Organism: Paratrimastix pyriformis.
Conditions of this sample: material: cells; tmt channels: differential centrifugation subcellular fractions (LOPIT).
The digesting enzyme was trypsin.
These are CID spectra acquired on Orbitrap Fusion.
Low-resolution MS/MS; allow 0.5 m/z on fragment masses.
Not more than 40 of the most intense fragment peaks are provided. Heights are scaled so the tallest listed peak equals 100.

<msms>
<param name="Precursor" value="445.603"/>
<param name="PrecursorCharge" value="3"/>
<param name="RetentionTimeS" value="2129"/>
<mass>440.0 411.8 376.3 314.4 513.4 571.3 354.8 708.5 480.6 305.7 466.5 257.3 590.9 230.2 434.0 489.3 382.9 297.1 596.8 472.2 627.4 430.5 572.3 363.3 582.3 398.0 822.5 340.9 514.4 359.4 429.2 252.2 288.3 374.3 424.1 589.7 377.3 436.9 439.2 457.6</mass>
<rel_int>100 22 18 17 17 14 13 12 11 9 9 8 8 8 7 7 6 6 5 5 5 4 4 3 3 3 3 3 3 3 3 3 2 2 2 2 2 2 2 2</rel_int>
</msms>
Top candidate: (tmt)-ELVHNHK(tmt)
How sure: high, 99%
Modifications: a TMT 6/10/11-plex tag on the N-terminus and a TMT 6/10/11-plex tag on K7
Formula: C54[13C]8H101N15[15N]2O15
Calculated mass: 1333.7872 Da
Share of listed intensity explained: 71%
From protein: 40S ribosomal protein S6 (PAPYR_10162, A0ABQ8UC79)
Location: 207-213
Organism: Paratrimastix pyriformis
Neutral mass: 1333.787 Da
Order not shown by the fragments: E1-V3
Fragment ions: 257.3 y2++, 314.4 y3++, 354.8 b4++, 376.3 y1, 377.3 y1 13C, 382.9 y4++, 411.8 b5++, 440.0 precursor-H2O+++, 480.6 b6++ or y6-NH3++, 513.4 y2, 514.4 y2 13C, 571.3 b3, 572.3 b3 13C, 627.4 y3, 708.5 b4, 822.5 b5